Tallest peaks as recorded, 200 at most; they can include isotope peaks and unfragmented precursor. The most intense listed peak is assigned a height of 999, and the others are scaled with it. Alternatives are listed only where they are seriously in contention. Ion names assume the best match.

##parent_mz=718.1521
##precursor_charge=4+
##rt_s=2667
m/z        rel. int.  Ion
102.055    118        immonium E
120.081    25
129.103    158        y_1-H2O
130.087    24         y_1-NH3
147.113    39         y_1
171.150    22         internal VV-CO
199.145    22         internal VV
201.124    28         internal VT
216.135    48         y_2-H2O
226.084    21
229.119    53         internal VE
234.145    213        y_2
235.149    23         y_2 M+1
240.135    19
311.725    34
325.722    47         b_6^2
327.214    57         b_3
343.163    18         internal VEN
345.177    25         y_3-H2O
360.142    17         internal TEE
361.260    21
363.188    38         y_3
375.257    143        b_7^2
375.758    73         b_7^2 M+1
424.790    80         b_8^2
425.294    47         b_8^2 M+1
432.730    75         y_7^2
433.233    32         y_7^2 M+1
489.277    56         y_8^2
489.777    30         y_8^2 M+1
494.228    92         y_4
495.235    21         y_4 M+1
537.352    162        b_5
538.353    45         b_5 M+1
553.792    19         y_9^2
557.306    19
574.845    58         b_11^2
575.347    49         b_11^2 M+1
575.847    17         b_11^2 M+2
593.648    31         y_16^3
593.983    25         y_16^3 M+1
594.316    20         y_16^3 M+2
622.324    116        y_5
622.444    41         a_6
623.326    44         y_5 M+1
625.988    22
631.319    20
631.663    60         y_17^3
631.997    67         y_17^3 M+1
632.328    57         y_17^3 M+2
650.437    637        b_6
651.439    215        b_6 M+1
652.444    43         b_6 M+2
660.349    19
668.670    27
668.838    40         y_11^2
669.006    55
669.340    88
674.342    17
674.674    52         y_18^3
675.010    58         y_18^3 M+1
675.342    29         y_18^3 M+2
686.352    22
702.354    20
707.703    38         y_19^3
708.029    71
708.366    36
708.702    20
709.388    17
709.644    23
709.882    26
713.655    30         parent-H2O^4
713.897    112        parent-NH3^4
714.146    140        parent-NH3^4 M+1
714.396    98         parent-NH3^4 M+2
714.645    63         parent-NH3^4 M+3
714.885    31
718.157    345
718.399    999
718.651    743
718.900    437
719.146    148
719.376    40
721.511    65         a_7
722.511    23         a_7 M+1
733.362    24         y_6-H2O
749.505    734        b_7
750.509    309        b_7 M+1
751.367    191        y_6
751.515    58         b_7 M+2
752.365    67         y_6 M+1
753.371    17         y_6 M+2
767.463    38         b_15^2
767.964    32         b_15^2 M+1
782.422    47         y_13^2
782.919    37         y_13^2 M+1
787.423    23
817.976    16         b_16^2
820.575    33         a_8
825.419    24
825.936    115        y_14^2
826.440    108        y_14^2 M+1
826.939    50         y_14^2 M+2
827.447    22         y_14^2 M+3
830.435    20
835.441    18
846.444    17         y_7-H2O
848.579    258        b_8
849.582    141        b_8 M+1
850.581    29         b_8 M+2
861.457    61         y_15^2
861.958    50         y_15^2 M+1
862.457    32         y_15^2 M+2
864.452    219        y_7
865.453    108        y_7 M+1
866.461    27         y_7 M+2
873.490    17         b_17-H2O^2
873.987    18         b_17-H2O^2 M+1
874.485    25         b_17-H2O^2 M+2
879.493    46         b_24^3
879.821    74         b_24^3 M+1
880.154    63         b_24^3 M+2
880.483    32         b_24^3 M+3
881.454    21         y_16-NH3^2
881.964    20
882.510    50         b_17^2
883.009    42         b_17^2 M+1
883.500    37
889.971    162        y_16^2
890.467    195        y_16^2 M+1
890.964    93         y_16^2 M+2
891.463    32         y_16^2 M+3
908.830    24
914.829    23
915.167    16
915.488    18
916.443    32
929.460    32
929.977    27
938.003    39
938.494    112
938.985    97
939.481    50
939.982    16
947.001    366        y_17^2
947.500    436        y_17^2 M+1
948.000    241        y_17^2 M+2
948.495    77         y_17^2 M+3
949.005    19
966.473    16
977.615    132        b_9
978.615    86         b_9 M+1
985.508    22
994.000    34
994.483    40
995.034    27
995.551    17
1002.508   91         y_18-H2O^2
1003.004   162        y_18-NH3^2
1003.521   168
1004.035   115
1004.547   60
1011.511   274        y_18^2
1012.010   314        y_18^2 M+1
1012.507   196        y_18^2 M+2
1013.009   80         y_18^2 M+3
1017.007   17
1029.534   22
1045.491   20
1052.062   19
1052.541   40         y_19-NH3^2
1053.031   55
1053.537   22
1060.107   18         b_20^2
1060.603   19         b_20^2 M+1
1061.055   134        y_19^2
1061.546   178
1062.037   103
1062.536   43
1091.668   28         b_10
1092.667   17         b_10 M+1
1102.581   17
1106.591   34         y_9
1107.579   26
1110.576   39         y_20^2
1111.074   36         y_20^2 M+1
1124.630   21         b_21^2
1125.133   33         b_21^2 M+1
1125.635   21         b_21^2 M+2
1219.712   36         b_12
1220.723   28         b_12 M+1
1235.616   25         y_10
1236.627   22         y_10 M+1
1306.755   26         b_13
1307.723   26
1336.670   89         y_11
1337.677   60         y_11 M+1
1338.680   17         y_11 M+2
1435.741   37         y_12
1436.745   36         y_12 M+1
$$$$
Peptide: AVRPLIVVENGASKVTEEILEKMESK (prob. 0.99)
Modified residues: none | Monoisotopic mass: 2868.5630 Da | Mass error: +5.7 ppm | Intensity explained: 69% | Bond coverage: 22 of 25 | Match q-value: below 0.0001 | Neutral mass: 2868.579 Da

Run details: Species listed for the study: Nitratidesulfovibrio vulgaris str. Hildenborough and Methanococcus maripaludis S2. The sample: treatment: monoculture; material: whole cells; medium: CCMA medium, anaerobic, 37 °C; time: stationary phase. The protease here was trypsin. These are HCD spectra acquired on Orbitrap Exploris 480.